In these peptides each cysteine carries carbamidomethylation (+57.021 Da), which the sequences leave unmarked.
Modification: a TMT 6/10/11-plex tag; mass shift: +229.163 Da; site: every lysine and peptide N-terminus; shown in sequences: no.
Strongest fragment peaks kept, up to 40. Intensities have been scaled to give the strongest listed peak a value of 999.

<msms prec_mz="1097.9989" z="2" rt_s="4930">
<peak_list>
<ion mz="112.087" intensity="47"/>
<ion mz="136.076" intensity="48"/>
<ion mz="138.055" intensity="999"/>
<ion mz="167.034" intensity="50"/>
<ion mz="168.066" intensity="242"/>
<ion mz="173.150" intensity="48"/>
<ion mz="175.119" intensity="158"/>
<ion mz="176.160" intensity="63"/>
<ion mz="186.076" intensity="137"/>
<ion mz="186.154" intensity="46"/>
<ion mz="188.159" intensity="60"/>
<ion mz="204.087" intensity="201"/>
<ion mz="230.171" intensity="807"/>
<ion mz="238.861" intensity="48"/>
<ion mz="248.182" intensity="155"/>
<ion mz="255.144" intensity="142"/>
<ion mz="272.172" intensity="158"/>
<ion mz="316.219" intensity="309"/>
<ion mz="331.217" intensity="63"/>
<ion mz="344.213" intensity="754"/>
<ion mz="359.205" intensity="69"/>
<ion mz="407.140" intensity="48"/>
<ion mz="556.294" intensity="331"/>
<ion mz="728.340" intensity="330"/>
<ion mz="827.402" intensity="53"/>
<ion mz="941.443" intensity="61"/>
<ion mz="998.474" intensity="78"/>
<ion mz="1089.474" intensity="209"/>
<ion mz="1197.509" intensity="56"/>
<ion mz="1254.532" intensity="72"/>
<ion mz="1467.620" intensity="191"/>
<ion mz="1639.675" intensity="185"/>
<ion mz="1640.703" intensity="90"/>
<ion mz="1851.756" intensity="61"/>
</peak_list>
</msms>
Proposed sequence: NPDGDVNGPWCYTMSPR, probability 0.99
Modifications: only the fixed ones
Monoisotopic mass: 2193.9775 Da
Precursor error: +2.6 ppm
Taxon: Felis catus
Assigned peaks:
112.087 R-NH3 immonium
136.076 Y immonium
175.119 y1
230.171 intact tag
255.144 y2-NH3
272.172 y2
316.219 a1
344.213 b1
359.205 y3
556.294 b3
728.340 b5
827.402 b6
941.443 b7
998.474 b8
1089.474 precursor-NH3 2+
1197.509 y9
1254.532 y10
1639.675 y14
1851.756 y16

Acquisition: Sample source (organism): Felis catus. The sample: material: serum. The digesting enzyme was trypsin. Instrument for these spectra: Q Exactive.